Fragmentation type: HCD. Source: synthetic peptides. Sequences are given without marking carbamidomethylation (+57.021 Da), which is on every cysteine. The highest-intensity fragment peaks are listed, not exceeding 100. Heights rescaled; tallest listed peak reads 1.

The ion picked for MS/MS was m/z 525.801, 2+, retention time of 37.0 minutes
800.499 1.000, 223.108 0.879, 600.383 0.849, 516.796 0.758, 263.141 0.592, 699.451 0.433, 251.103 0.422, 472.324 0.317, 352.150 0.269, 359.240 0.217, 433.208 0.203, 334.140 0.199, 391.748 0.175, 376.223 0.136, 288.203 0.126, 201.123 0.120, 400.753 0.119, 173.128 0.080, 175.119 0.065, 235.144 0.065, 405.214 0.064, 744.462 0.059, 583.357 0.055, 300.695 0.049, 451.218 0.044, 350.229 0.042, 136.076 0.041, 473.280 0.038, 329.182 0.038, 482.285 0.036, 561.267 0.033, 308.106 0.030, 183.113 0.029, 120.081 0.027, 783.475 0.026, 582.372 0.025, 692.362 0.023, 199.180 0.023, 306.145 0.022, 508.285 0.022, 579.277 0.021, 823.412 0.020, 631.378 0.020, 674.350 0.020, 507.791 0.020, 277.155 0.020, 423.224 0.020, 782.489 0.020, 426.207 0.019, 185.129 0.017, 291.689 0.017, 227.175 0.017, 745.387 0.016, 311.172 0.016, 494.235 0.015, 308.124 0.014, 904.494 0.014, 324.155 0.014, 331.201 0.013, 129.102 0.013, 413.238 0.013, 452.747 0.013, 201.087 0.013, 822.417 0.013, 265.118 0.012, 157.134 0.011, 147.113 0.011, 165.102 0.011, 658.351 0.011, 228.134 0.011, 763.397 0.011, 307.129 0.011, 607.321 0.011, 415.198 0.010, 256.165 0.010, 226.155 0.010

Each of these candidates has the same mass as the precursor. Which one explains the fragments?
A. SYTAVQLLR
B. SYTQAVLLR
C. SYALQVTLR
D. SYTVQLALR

Select D (SYTVQLALR).

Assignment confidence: near certain
Ion assignments: 136.076 is imm. Y; 157.134 is int(LA-CO); 173.128 is int(TV-CO); 175.119 is y1; 183.113 is int(TV-H2O); 185.129 is int(LA); 201.123 is int(TV); 223.108 is a2; 228.134 is int(VQ); 251.103 is b2; 265.118 is int(YT); 288.203 is y2; 300.695 is y5++; 311.172 is int(TVQ-H2O); 324.155 is a3; 329.182 is int(TVQ); 334.140 is b3-H2O; 350.229 is y6++; 352.150 is b3; 359.240 is y3; 391.748 is y7-H2O++; 400.753 is y7++; 423.224 is a4; 433.208 is b4-H2O; 451.218 is b4; 472.324 is y4; 473.280 is y8-H2O++; 482.285 is y8++; 516.796 is parent-H2O++; 561.267 is b5-H2O; 579.277 is b5; 583.357 is y5-NH3; 600.383 is y5; 674.350 is b6-H2O; 692.362 is b6; 699.451 is y6; 745.387 is b7-H2O; 763.397 is b7; 782.489 is y7-H2O; 783.475 is y7-NH3; 800.499 is y7